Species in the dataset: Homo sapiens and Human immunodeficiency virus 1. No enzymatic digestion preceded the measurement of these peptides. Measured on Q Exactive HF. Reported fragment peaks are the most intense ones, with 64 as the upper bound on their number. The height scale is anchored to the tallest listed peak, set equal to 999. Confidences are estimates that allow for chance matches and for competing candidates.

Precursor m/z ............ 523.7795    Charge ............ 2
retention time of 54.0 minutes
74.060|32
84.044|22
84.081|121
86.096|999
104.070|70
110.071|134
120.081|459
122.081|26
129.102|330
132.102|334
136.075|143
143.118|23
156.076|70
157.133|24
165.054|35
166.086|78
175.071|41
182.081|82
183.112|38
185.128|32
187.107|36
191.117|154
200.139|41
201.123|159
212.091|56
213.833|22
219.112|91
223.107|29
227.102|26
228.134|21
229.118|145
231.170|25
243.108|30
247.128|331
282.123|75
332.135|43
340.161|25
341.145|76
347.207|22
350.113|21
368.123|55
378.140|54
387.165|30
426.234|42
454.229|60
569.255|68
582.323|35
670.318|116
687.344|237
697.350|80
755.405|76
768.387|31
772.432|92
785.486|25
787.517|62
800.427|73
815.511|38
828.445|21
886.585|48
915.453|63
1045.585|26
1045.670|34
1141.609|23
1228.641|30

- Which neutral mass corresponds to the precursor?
  The m/z less the proton mass (1.00728), all multiplied by 2, is 1045.544 Da.

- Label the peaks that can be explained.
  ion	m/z
Imm-E-18	84.044
Imm-K-17	84.081
Imm-L/I	86.096
Imm-F	120.081
y1	132.102
a2	191.117
internal-AK	200.139
b2	219.112
internal-PE	227.102
internal-NI	228.134
y2-18	229.118
y2	247.128
internal-PEN	341.145
b3	347.207
internal-AKPE	426.234
internal-PENI	454.229
internal-PENID	569.255
b6-17	670.318
b6	687.344
a7	772.432
b7	800.427
y7	828.445
b8	915.453

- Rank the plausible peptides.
  #1 FAKPENIDL, probability 99%

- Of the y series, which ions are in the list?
  y1, y2 and y7.

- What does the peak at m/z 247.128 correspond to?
  m/z 247.128 is identified as y2, representing the last 2 residues (DL), charge 1+.